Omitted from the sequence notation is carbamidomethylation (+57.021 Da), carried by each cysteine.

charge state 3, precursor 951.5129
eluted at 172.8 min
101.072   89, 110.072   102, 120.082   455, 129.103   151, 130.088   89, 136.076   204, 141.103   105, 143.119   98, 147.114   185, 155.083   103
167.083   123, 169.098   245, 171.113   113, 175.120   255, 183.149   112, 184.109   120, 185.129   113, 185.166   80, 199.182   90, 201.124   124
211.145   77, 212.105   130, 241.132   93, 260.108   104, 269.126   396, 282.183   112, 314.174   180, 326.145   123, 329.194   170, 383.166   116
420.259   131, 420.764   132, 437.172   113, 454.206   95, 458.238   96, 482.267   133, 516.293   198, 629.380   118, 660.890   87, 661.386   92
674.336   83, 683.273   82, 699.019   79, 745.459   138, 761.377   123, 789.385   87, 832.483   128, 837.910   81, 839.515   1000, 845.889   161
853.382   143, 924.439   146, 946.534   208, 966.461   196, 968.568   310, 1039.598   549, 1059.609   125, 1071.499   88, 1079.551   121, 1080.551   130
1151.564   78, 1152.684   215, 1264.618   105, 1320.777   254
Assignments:
ion	m/z
y1	175.120
y4	516.293
y5	629.380
y7	839.515
y7^2+	420.259
y8	968.568
y9	1039.598
y10	1152.684
y12	1320.777
y12^2+	660.890
b5	683.273
b7	853.382
b8	966.461
b9	1079.551
b7-CH4SO	789.385
int GGP	212.105
int PGN	269.126
int PAL	282.183
int LAE	314.174
int PALAE	482.267
imm(Q)	101.072
imm(Y)	136.076
y7^2+ isotope	420.764
y12^2+ isotope	661.386
b9 isotope	1080.551
Candidate sequences: {"KM[Oxidation]EYDGILIAGGPGNPALAEPLIQNVR": "99%"}
Modified residues: oxidation on M2
Calculated mass: 2851.4902 Da
Precursor mass error: +9.3 ppm
Intensity explained: 52%
Cleavages seen: 12 of 26
From protein: Carbamoyl-phosphate synthase [ammonia], mitochondrial (CPS1, P31327)
Neutral mass: 2851.517 Da
Order not fixed by the main ion series: K1-D5, G6-I7, A10-N15, P16-A17, P21-L22, Q24-V26

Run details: Organism: Homo sapiens. The sample: method: Q Exactive, LC-MS/MS. Acquired with HCD fragmentation.